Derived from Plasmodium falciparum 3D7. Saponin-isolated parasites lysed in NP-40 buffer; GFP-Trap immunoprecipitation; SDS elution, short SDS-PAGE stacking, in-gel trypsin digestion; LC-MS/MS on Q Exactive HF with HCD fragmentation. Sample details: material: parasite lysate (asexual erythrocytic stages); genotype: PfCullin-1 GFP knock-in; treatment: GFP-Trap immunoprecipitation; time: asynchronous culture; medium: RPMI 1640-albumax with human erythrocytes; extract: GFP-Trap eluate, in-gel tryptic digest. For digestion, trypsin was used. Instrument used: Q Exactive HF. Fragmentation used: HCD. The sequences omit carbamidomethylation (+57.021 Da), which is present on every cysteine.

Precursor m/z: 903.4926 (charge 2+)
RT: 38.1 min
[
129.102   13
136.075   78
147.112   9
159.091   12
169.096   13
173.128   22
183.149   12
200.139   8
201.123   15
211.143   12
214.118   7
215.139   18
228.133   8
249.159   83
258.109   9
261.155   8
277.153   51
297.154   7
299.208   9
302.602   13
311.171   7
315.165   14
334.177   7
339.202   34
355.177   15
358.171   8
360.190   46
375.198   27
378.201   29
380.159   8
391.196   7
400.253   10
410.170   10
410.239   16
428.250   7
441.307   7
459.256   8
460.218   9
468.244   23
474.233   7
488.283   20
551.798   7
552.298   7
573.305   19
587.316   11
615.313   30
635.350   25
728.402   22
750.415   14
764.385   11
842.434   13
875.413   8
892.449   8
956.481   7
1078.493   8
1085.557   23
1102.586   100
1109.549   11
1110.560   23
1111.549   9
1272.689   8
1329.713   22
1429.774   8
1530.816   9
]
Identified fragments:
mz,ion
147.112,y_1 +K
261.155,y_2 +N
375.198,y_3 +N
488.283,y_4 +I
635.350,y_5 +F
764.385,y_6 +E
892.449,y_7 +Q
1102.586,y_9 +PL
551.798,y_9^2
1272.689,y_11 +GI
1329.713,y_12 +G
277.153,b_2 +YI
378.201,b_3 +T
129.102,y_1-18
358.171,y_3-17
1085.557,y_9-17
360.190,b_3-18
459.256,b_4-18
573.305,b_6-18
249.159,a_2
173.128,TV-28 internal
183.149,IP-28 internal
200.139,IN-28 internal
201.123,TV internal
211.143,IP internal
214.118,VGG internal
215.139,IT internal
228.133,IN internal
258.109,QE internal
315.165,TVGG internal
339.202,PLQ internal
468.244,PLQE internal
615.313,PLQEF internal
136.075,imm Y
552.298,y_9^2 M+1
Ranking:
#1 YITVGGIPLQEFINNK [confident]
Modifications: none
Formula: C84H132N20O24
Theoretical neutral mass: 1804.9723 Da
Mass error: -0.9 ppm
Cleavages seen: 12 of 15
Source protein: L-lactate dehydrogenase (PF3D7_1324900, Q76NM3)
Location: 192-207
Organism: Plasmodium falciparum
Precursor neutral mass: 1804.971 Da
Order not fixed by the main ion series: Y1-I2, G6-I7, P8-L9